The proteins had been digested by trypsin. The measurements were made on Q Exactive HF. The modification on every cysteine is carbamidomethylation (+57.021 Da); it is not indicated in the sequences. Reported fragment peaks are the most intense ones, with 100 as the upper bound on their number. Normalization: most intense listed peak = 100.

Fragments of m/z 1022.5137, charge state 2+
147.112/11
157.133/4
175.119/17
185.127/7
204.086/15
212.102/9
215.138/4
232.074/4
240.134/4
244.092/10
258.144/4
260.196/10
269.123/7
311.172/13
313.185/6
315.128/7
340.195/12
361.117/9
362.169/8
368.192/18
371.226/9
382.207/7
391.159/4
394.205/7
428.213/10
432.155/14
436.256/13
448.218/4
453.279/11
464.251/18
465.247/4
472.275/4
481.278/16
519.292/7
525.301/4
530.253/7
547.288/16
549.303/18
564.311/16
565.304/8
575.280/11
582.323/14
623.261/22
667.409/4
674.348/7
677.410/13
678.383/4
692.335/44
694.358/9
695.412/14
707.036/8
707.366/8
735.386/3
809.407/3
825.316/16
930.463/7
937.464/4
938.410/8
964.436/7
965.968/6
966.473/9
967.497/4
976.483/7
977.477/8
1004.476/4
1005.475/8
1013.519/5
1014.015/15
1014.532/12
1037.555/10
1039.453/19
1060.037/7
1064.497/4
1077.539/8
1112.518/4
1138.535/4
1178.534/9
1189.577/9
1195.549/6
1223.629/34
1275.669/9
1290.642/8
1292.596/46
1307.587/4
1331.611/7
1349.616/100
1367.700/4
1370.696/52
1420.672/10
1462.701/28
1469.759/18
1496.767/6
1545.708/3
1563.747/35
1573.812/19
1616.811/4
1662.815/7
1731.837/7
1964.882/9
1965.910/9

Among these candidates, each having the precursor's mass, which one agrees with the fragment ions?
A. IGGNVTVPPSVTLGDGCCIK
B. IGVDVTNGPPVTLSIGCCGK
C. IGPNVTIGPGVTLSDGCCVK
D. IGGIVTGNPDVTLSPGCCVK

The answer is C.

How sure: secure, 99%
Fragment annotation: 147.112 y(1), 623.261 y(5), 825.316 y(7), 938.410 y(8), 1039.453 y(9), 1138.535 y(10), 1195.549 y(11), 1292.596 y(12), 1349.616 y(13), 1462.701 y(14), 1563.747 y(15), 1662.815 y(16), 937.464 y(18)^2, 965.968 y(19)^2, 382.207 b(4), 481.278 b(5), 582.323 b(6), 695.412 b(7), 1178.534 y(11)-NH3, 1331.611 y(13)-H2O, 464.251 b(5)-NH3, 564.311 b(6)-H2O, 565.304 b(6)-NH3, 678.383 b(7)-NH3, 453.279 a(5), 667.409 a(7), 1013.519 p-H2O^2, 212.102 internal GPG, 240.134 internal GVT-H2O, 258.144 internal GVT, 269.123 internal GPN, 311.172 internal PNV, 368.192 internal GPNV, 371.226 internal VTIG, 525.301 internal PNVTI, 966.473 y(19)^2 isotope
Probably co-isolated: LAQDFVFGETNKSEAFLK, 2+, precursor 1022.53. Ions: 185.127 b(2), 260.196 y(2), 313.185 b(3), 428.213 b(4), 575.280 b(5), 674.348 b(6), 1037.555 y(9), 1223.629 y(11), 1370.696 y(12), 1469.759 y(13)